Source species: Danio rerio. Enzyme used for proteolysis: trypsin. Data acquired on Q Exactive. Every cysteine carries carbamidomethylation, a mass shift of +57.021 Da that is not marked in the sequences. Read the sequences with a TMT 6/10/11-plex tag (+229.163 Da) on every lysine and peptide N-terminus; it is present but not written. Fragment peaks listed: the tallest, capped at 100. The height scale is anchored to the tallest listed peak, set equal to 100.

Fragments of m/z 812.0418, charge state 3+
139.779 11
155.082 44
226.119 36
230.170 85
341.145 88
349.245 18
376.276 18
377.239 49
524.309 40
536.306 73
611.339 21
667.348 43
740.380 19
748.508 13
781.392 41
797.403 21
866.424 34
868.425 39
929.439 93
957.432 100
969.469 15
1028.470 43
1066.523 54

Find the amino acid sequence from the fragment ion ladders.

With m/z 812.0418 and charge 3+, the precursor has a neutral mass of 2433.104 Da.

We read the y series from the C-terminus, starting from water plus a proton (19.018):
y1 376.276: +357.258 = K(+229.16)
y2 536.306: +160.030 = C(+57.02)
y3 667.348: +131.042 = M
y4 781.392: +114.044 = N
y5 868.425: +87.033 = S
y6 969.469: +101.044 = T
y7 1066.523: +97.054 = P
Interval from the last y ion to the full peptide (MH+): 1367.59 = an unread stretch

b series, N-terminal residue first, counted from a proton (1.007):
b1 377.239: +376.232 = F with the terminal +229.16
b2 524.309: +147.070 = F
b3 611.339: +87.030 = S
b4 740.380: +129.041 = E
b5 797.403: +57.023 = G
b6 957.432: +160.029 = C(+57.02)
b7 1028.470: +71.038 = A

Across the two ladders, b 1028.470 to the complement of y 1066.523: 340.13 = an unread stretch

Reading, N- to C-terminus: FFSEGCA<gap 340.13>PTSNMCK (unresolved stretches are given as masses).

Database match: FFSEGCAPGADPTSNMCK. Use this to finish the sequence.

PGAD accounts for the 340.13 gap (calc. 340.138).
Peptide mass: 2433.117 Da (calculated).

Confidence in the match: confident
Peak annotations: {"int(PG)": 155.082, "int(APG)": 226.119, "tag ion": 230.170, "int(PGAD)": 341.145, "a1": 349.245, "y1": 376.276, "b1": 377.239, "b2": 524.309, "y2": 536.306, "b3": 611.339, "y3": 667.348, "b4": 740.380, "y4": 781.392, "b5": 797.403, "y5": 868.425, "a6": 929.439, "b6": 957.432, "y6": 969.469, "b7": 1028.470, "y7": 1066.523}